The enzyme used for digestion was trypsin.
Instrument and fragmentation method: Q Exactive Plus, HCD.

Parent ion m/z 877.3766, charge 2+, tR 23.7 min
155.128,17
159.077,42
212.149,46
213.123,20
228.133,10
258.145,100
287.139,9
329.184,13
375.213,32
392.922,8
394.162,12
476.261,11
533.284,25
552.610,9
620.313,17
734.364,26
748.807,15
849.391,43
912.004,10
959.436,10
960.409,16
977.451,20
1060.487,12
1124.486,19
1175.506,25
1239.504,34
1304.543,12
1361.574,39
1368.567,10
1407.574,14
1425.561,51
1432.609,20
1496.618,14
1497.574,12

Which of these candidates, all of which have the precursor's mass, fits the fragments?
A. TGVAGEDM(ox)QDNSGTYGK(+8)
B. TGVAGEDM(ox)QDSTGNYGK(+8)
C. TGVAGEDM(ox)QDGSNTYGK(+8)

(A)
Count the b and y ions that match: 18 for A, 15 for B and 16 for C.

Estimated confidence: 99%
Assignments: 155.128 -> y1, 159.077 -> b2, 212.149 -> y2, 228.133 -> int. GVA, 258.145 -> b3, 329.184 -> b4, 375.213 -> y3, 476.261 -> y4, 533.284 -> y5, 620.313 -> y6, 734.364 -> y7, 748.807 -> y14++, 849.391 -> y8, 959.436 -> y9-H2O, 960.409 -> y9-NH3, 977.451 -> y9, 1060.487 -> y10-CH4SO, 1124.486 -> y10, 1175.506 -> y11-CH4SO, 1239.504 -> y11, 1361.574 -> y13-CH4SO, 1368.567 -> y12, 1407.574 -> y13-H2O, 1425.561 -> y13, 1432.609 -> y14-CH4SO, 1496.618 -> y14